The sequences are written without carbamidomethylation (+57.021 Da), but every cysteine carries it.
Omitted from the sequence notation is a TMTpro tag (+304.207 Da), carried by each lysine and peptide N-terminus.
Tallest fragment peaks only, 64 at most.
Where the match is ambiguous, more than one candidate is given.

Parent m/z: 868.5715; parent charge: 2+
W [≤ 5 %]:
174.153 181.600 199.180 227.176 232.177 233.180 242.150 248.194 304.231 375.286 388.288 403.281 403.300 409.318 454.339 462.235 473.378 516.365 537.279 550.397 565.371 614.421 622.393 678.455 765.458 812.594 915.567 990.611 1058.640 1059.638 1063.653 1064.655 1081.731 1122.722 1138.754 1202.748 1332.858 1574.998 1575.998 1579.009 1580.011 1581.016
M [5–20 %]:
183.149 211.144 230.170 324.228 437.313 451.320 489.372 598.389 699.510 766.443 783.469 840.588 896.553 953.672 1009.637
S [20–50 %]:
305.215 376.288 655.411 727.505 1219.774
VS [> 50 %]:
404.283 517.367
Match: VIPLIIQGFK
Certainty: very strong
Alternative assignments: -
Mods: only the fixed ones
Calculated monoisotopic mass: 1735.1257 Da
Precursor mass error: +1.6 ppm
Intensity explained: 87%
Bond coverage: 9 of 9
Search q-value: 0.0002
From protein: Selenide, water dikinase 1 (Sephs1, Q8BH69)
Position in protein: 140-149
Organism: Mus musculus
Neutral mass: 1735.128 Da
Assigned peaks: 183.149 (int. IP-CO); 199.180 (int. LI-CO); 211.144 (int. IP); 227.176 (int. LI); 242.150 (int. IQ); 305.215 (tag ion); 324.228 (int. IPL); 376.288 (a1); 404.283 (b1); 437.313 (int. IPLI); 451.320 (y1); 489.372 (a2); 517.367 (b2); 565.371 (int. PLIIQ); 598.389 (y2); 614.421 (b3); 622.393 (int. PLIIQG); 655.411 (y3); 699.510 (a4); 727.505 (b4); 765.458 (y4-H2O); 766.443 (y4-NH3); 783.469 (y4); 812.594 (a5); 840.588 (b5); 896.553 (y5); 953.672 (b6); 1009.637 (y6); 1081.731 (b7); 1122.722 (y7); 1138.754 (b8); 1202.748 (y8-NH3); 1219.774 (y8); 1332.858 (y9)

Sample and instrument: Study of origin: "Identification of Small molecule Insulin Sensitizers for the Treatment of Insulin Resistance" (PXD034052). The sample derives from Mus musculus. enzyme=trypsin. Which instrument and fragmentation? Orbitrap Eclipse and HCD.